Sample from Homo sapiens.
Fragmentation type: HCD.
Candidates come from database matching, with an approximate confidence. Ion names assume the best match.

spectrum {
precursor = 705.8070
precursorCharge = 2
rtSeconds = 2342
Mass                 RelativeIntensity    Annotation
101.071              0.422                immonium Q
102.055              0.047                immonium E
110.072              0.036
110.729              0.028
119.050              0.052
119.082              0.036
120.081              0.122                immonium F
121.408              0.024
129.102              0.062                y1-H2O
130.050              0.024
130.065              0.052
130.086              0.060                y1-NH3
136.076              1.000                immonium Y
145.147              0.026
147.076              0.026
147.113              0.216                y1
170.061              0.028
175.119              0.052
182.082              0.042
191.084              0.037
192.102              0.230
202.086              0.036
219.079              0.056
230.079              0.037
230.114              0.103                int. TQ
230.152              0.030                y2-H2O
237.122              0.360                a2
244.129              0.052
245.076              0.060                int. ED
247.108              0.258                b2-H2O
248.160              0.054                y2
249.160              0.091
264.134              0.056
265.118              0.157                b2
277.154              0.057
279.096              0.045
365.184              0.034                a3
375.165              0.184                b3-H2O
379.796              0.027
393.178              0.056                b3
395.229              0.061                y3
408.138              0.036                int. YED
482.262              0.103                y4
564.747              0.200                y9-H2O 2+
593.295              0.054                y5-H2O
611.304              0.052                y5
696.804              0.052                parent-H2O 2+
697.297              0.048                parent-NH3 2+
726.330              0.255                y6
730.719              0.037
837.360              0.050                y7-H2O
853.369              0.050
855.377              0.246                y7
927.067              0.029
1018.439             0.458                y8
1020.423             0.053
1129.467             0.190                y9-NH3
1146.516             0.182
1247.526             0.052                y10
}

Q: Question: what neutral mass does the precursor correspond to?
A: 1409.599 Da [(m/z − 1.00728) × 2].

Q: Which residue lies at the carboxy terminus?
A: That is lysine (K).

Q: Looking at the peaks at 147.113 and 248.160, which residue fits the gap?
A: Gap of 101.047 observed, consistent with residue mass 101.048 for threonine (T).

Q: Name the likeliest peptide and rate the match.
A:
* YTQYEDESFTK (prob. 0.99)

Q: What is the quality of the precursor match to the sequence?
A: The theoretical value, m/z 705.8066, yields a relative error of +0.5 ppm.